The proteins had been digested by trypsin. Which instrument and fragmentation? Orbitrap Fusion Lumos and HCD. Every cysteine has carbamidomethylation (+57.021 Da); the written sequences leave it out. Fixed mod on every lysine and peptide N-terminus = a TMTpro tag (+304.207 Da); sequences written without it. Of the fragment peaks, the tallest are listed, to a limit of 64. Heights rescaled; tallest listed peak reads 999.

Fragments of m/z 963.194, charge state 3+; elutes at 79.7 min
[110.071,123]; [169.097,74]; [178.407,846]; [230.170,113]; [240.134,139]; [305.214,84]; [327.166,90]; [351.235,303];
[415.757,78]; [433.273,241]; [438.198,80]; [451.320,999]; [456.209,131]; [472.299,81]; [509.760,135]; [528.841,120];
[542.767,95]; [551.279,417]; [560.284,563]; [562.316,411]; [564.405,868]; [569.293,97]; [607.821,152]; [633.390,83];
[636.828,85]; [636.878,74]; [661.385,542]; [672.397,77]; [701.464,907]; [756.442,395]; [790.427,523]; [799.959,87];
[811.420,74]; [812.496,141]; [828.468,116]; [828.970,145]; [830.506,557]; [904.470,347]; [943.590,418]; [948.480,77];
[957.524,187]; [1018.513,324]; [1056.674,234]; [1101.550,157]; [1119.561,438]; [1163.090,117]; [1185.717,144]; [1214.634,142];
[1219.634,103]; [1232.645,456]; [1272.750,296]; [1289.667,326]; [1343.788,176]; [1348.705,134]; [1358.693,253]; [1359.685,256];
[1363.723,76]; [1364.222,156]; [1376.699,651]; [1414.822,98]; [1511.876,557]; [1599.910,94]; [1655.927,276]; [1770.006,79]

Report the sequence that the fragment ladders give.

The precursor's neutral mass is 2886.560 Da, given m/z 963.194 and charge 3+.

y ladder, starting at 19.018 for water plus a proton, read from the C-terminus:
y1 451.320: +432.302 = K(+304.21)
y2 564.405: +113.085 = L/I
y3 701.464: +137.059 = H
y4 830.506: +129.042 = E
y5 943.590: +113.084 = L/I
y6 1056.674: +113.084 = L/I
y7 1185.717: +129.043 = E
y8 1272.750: +87.033 = S
y9 1343.788: +71.038 = A
y10 1414.822: +71.034 = A
y11 1511.876: +97.054 = P
y13 1655.927: +144.051 = a gap (could be G + S, in either order)
From the last y ion up to MH+: 1231.64 = a gap, not read here

Starting from a proton (1.007), the b series reads from the N-terminus:
b1 433.273: +432.266 = Q with the terminal +304.21
b2 562.316: +129.043 = E
b3 661.385: +99.069 = V
b4 790.427: +129.042 = E
b5 904.470: +114.043 = N
b6 1018.513: +114.043 = N
b7 1119.561: +101.048 = T
b8 1232.645: +113.084 = L/I
b9 1289.667: +57.022 = G
b10 1376.699: +87.032 = S

The peptide that matches is QEVENNTLGSPAASELLEHLK, with a calculated mass of 2886.558 Da. The steps do not tell L from I, so the letters chosen there are not shown by the ladders.

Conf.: almost certain
Peak labels:
451.320	y1
564.405	y2
701.464	y3
351.235	y3 2+
830.506	y4
415.757	y4 2+
943.590	y5
472.299	y5 2+
1056.674	y6
528.841	y6 2+
1185.717	y7
1272.750	y8
636.878	y8 2+
1343.788	y9
672.397	y9 2+
1414.822	y10
1511.876	y11
756.442	y11 2+
799.959	y12 2+
1655.927	y13
828.468	y13 2+
433.273	b1
562.316	b2
661.385	b3
790.427	b4
904.470	b5
1018.513	b6
1119.561	b7
1232.645	b8
1289.667	b9
1376.699	b10
812.496	y4-H2O
1219.634	y20-NH3 2+
1101.550	b7-H2O
1214.634	b8-H2O
1358.693	b10-H2O
633.390	a3
1348.705	a10
957.524	precursor-NH3 3+
169.097	internal PA
240.134	internal PAA
327.166	internal SPAA
456.209	internal PAASE
569.293	internal PAASEL
110.071	immonium H
305.214	cleaved tag
828.970	y13 2+ iso1
1359.685	b10-H2O iso1